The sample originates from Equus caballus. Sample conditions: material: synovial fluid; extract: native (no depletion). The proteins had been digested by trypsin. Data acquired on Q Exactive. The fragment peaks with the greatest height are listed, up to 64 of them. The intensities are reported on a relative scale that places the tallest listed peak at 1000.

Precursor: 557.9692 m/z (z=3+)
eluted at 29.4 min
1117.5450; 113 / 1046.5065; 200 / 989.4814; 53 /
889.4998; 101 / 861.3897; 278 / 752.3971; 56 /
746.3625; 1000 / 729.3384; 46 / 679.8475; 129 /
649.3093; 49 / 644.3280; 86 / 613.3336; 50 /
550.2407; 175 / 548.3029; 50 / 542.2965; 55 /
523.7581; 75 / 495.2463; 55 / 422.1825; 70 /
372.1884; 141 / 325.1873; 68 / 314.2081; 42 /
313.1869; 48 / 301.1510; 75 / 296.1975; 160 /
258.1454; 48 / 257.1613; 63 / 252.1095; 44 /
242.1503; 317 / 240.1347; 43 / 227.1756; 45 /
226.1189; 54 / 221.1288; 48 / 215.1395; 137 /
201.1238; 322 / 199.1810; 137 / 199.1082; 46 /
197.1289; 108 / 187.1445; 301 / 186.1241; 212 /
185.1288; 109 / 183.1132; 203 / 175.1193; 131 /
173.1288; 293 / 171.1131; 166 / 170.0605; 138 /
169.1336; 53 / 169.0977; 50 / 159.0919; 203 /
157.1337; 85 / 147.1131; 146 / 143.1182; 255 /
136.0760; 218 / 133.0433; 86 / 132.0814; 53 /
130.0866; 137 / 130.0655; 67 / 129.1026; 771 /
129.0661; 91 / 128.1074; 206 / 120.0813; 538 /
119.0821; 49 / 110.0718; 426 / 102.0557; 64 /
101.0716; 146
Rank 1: VTIAGLAGKDPVQC(+57.02)SR
How sure: 0.99
Error: +5.0 ppm | Matched intensity: 45% | Bond coverage: 12 of 15 | Source protein: protein deglycase (PARK7, A0A9L0SBB9) | Precursor neutral mass: 1670.886 Da | Order not shown by the fragments: V1-T2, G5-L6, C14-S15
Assignments:
1117.5450; 113 <y10> / 1046.5065; 200 <y9> / 989.4814; 53 <y8> /
889.4998; 101 <n/a> / 861.3897; 278 <y7> / 752.3971; 56 <n/a> /
746.3625; 1000 <y6> / 729.3384; 46 <y6-NH3> / 679.8475; 129 <y13++> /
649.3093; 49 <y5> / 644.3280; 86 <y12++> / 613.3336; 50 <n/a> /
550.2407; 175 <y4> / 548.3029; 50 <n/a> / 542.2965; 55 <n/a> /
523.7581; 75 <y9++> / 495.2463; 55 <y8++> / 422.1825; 70 <y3> /
372.1884; 141 <internal AGKD> / 325.1873; 68 <internal PVQ> / 314.2081; 42 <b3> /
313.1869; 48 <internal AGLA> / 301.1510; 75 <internal GKD> / 296.1975; 160 <b3-H2O> /
258.1454; 48 <n/a> / 257.1613; 63 <internal AGK> / 252.1095; 44 <n/a> /
242.1503; 317 <internal IAG> / 240.1347; 43 <n/a> / 227.1756; 45 <n/a> /
226.1189; 54 <n/a> / 221.1288; 48 <n/a> / 215.1395; 137 <n/a> /
201.1238; 322 <b2> / 199.1810; 137 <n/a> / 199.1082; 46 <n/a> /
197.1289; 108 <n/a> / 187.1445; 301 <n/a> / 186.1241; 212 <n/a> /
185.1288; 109 <n/a> / 183.1132; 203 <b2-H2O> / 175.1193; 131 <y1> /
173.1288; 293 <a2> / 171.1131; 166 <n/a> / 170.0605; 138 <n/a> /
169.1336; 53 <n/a> / 169.0977; 50 <n/a> / 159.0919; 203 <n/a> /
157.1337; 85 <n/a> / 147.1131; 146 <n/a> / 143.1182; 255 <n/a> /
136.0760; 218 <n/a> / 133.0433; 86 <immonium C(cam)> / 132.0814; 53 <n/a> /
130.0866; 137 <n/a> / 130.0655; 67 <n/a> / 129.1026; 771 <n/a> /
129.0661; 91 <n/a> / 128.1074; 206 <n/a> / 120.0813; 538 <n/a> /
119.0821; 49 <n/a> / 110.0718; 426 <n/a> / 102.0557; 64 <n/a> /
101.0716; 146 <immonium Q>